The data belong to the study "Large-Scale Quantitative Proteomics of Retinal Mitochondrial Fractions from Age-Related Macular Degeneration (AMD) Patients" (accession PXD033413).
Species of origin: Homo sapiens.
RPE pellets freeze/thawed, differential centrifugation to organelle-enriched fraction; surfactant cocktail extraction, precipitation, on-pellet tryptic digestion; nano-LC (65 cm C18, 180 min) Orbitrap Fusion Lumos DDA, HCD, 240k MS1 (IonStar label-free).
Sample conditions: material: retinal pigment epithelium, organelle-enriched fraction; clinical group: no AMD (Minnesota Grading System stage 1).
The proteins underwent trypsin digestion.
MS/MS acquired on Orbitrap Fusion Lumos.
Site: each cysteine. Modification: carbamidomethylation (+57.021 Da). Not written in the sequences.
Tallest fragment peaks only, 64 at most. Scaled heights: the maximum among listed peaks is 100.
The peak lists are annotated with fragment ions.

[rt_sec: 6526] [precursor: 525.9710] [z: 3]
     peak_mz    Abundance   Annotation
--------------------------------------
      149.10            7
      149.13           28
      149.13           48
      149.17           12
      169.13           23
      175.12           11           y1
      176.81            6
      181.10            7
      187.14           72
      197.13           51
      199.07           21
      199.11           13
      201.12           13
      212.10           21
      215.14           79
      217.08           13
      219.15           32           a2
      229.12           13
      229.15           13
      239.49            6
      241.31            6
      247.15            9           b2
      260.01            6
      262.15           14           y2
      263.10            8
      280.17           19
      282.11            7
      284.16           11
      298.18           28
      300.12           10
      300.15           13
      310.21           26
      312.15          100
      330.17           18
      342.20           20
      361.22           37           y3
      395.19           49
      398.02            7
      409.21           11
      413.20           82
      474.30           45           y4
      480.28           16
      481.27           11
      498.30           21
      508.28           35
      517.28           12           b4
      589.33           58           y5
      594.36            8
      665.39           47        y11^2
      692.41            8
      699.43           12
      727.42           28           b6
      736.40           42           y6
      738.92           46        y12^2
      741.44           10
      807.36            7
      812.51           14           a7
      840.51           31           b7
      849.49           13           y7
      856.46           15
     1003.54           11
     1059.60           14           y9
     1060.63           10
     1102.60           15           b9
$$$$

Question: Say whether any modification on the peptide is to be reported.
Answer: No, nothing to report.

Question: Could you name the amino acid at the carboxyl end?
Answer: Arginine, symbol R.

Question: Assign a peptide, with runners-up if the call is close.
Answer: VFNRPILFDIVSR
Confidence in the match: 0.99
Alternatives: none